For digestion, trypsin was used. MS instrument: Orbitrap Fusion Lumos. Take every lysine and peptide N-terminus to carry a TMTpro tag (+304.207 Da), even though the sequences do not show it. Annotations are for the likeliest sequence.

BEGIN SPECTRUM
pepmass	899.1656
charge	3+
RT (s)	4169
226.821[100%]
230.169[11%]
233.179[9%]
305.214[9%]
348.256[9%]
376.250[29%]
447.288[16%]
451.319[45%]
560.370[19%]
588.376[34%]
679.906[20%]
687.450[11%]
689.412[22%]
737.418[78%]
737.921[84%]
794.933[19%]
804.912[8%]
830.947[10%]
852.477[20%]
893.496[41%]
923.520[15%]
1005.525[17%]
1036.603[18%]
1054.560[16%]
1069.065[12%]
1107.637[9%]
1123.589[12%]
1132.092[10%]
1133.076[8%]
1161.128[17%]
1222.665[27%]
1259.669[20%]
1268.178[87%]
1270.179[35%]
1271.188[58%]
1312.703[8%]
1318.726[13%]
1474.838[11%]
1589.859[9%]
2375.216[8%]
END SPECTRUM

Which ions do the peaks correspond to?
y1 451.319 | y2 588.376 | y3 687.450 | y9 2+ 679.906 | y10 2+ 737.418 | y11 2+ 794.933 | b1 376.250 | b2 447.288 | b3 560.370 | b4 689.412 | b5 852.477 | b6 923.520 | b7 1036.603 | b8 1107.637 | b9 1222.665 | b12 2+ 804.912 | b17 2+ 1054.560 | a1 348.256 | precursor-NH3 3+ 893.496 | cleaved tag 305.214 | y10 2+ isotope 737.921

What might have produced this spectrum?
AAIEYAIAN(deam)DRDSVTLVHK, probability 0.99

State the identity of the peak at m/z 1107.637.
Assignment for m/z 1107.637: b8, i.e. the first 8 residues (AAIEYAIA), charge 1+.